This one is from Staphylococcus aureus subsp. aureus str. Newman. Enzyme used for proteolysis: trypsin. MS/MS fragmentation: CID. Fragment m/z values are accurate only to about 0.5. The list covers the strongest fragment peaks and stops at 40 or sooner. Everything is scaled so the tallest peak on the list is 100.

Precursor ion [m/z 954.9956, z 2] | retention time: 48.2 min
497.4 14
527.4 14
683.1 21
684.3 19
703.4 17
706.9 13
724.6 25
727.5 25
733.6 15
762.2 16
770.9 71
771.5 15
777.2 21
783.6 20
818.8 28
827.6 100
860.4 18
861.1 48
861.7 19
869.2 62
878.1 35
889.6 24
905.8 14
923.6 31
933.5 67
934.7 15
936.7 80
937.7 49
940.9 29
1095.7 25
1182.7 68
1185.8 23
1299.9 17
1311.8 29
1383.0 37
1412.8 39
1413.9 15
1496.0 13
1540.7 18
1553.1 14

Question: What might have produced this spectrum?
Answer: MGPAGLAESHPHNIQITK[+8.0142] (almost certain)

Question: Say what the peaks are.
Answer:
ion	m/z
b16++	827.6
b15++	770.9
y10	1182.7
b10-H2O	933.5
y16++	861.1
b14	1412.8
y12	1383.0
b17++	878.1
y11	1311.8
b8	727.5
y6	724.6
y9	1095.7
y17++	889.6
b12	1185.8
y12-H2O++	683.1
y14++	777.2
y7	861.7
b15	1540.7
b13	1299.9
b14 isotope	1413.9
b10-H2O isotope	934.7
y14	1553.1
y4	497.4
b6	527.4
y13	1496.0

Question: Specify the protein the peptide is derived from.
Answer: Inosine-5'-monophosphate dehydrogenase (guaB, P65169), residues 464 to 481.